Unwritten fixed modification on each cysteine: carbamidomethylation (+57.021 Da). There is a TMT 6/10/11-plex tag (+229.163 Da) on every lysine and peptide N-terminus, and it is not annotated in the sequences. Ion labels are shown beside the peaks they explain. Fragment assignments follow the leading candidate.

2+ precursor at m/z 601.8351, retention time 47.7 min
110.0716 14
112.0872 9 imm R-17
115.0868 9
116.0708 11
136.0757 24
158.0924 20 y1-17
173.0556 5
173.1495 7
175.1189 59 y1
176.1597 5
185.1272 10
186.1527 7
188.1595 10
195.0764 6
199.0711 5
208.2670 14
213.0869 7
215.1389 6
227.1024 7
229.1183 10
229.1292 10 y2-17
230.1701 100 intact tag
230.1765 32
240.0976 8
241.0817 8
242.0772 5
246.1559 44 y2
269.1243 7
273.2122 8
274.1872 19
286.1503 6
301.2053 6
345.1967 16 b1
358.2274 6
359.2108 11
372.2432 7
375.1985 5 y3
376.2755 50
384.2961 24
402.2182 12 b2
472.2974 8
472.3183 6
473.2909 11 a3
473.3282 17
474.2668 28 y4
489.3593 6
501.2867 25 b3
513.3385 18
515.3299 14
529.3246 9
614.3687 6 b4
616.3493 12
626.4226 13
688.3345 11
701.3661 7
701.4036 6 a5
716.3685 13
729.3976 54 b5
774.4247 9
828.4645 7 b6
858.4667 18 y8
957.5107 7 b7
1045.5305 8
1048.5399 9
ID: DGVLDVEAR [99%]
Theoretical neutral mass: 1201.6506 Da
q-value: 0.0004
Taxon: Homo sapiens
Order taken from the database: none

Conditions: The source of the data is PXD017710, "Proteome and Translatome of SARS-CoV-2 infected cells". The biological source of the sample is Homo sapiens. Recorded for this sample: run type: fraction series; material: cells; fraction: 1. The protease here was trypsin. Fragment spectra were generated by HCD and measured on Q Exactive HF.